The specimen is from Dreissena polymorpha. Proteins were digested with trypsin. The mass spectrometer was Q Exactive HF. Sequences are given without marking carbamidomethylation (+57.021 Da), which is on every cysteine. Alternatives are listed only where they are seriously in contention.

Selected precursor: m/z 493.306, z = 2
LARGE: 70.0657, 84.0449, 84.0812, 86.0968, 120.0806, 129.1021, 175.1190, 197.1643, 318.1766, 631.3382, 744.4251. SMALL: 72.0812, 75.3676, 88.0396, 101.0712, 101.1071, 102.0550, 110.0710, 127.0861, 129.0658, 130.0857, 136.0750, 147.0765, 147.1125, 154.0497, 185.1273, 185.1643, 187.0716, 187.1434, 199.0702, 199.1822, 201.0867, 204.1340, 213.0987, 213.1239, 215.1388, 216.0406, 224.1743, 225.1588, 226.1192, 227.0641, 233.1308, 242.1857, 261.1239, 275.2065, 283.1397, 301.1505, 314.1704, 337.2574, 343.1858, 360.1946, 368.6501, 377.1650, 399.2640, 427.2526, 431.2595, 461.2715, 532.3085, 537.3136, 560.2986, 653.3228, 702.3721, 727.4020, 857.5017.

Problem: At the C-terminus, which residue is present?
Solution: Residue: lysine (K).

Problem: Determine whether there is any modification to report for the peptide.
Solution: No, there is none to report.

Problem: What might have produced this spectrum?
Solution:
#1 KIIAELNGK 99%

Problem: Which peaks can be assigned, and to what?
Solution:
| m/z | ion |
|---|---|
| 129.1021 | y1-H2O |
| 84.0812 | immonium K-NH3 |
| 86.0968 | immonium L/I |
| 744.4251 | y7 |
| 84.0449 | immonium E-H2O |
| 631.3382 | y6 |
| 318.1766 | y3 |
| 147.1125 | y1 |
| 857.5017 | y8 |
| 102.0550 | immonium E |
| 242.1857 | b2 |
| 204.1340 | y2 |
| 314.1704 | internal IAE |
| 560.2986 | y5 |
| 224.1743 | b2-H2O |
| 431.2595 | y4 |
| 101.1071 | a1 |
| 225.1588 | b2-NH3 |
| 727.4020 | y7-NH3 |
| 130.0857 | y1-NH3 |
| 337.2574 | b3-H2O |
| 427.2526 | internal IIAE |
| 301.1505 | y3-NH3 |

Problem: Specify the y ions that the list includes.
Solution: y1, y2, y3, y4, y5, y6, y7 and y8.